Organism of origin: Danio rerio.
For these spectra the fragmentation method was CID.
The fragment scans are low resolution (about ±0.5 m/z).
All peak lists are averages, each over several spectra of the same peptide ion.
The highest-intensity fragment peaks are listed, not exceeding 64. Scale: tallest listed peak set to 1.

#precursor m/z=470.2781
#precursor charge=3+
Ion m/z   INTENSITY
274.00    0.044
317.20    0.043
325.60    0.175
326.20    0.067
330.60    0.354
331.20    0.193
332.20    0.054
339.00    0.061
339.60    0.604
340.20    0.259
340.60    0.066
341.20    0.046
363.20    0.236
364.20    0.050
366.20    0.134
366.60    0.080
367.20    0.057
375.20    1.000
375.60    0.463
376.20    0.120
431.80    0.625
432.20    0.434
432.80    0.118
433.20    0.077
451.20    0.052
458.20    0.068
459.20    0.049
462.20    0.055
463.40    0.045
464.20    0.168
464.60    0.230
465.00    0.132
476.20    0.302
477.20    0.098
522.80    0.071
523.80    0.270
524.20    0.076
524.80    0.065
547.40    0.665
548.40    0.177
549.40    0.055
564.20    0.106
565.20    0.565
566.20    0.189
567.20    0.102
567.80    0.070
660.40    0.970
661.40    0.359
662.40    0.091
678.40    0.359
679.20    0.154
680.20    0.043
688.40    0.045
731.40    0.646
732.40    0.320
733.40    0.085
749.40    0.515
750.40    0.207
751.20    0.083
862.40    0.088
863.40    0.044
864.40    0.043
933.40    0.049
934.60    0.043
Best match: YAAKLIAGVLDFK, 85%
Modified residues: none
Residues the ladder does not order: Y1-L5, G8-K13
Fragment matches: 678.40 [y6], 339.60 [y6^2+], 749.40 [y7], 375.20 [y7^2+], 862.40 [y8], 431.80 [y8^2+], 547.40 [b5], 660.40 [b6], 330.60 [b6^2+], 731.40 [b7], 366.20 [b7^2+ or y7-H2O^2+], 464.60 [p-H2O^3+], 548.40 [b5 13C], 661.40 [b6 13C], 732.40 [b7 13C], 750.40 [y7 13C], 863.40 [y8 13C]